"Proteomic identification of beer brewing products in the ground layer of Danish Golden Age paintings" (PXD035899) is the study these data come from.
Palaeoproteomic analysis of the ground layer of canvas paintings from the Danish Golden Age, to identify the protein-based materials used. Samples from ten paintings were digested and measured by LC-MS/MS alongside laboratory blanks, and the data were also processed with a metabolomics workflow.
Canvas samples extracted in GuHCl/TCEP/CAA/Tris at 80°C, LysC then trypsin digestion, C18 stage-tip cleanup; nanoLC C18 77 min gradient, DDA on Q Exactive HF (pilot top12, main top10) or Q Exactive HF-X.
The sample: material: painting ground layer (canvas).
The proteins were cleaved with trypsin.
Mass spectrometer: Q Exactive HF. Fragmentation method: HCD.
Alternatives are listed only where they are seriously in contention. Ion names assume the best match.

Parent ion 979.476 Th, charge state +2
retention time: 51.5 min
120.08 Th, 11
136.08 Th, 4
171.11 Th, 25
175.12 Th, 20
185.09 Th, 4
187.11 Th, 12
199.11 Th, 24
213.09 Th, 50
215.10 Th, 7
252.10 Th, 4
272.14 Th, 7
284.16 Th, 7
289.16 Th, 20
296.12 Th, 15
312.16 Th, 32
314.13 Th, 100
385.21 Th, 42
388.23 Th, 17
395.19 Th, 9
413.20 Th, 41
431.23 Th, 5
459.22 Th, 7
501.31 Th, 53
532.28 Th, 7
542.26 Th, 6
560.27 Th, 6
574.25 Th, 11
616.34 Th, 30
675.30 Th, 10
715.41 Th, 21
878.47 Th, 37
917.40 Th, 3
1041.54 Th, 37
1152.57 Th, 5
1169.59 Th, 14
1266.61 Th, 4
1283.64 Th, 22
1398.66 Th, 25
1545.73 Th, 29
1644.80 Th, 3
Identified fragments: 175.12 (y1 +R); 289.16 (y2 +N); 388.23 (y3 +V); 501.31 (y4 +L); 616.34 (y5 +D); 715.41 (y6 +V); 878.47 (y7 +Y); 1041.54 (y8 +Y); 1169.59 (y9 +Q); 1283.64 (y10 +N); 1398.66 (y11 +D); 1545.73 (y12 +F); 1644.80 (y13 +V); 199.11 (b2 +TP); 314.13 (b3 +D); 413.20 (b4 +V); 560.27 (b5 +F); 675.30 (b6 +D); 917.40 (b8 +NQ); 272.14 (y2-17); 1152.57 (y9-17); 1266.61 (y10-17); 296.12 (b3-18); 395.19 (b4-18); 542.26 (b5-18); 171.11 (a2); 385.21 (a4); 532.28 (a5); 185.09 (int. PD-28); 187.11 (int. DV-28); 213.09 (int. PD); 215.10 (int. DV); 312.16 (int. PDV); 459.22 (int. PDVF); 574.25 (int. PDVFD); 120.08 (immonium F); 136.08 (immonium Y)
Proposed peptide: TPDVFDNQYYVDLVNR (prob. 0.99)
Monoisotopic mass: 1956.9218 Da
Measured neutral mass: 1956.937 Da
Order taken from the database: T1-P2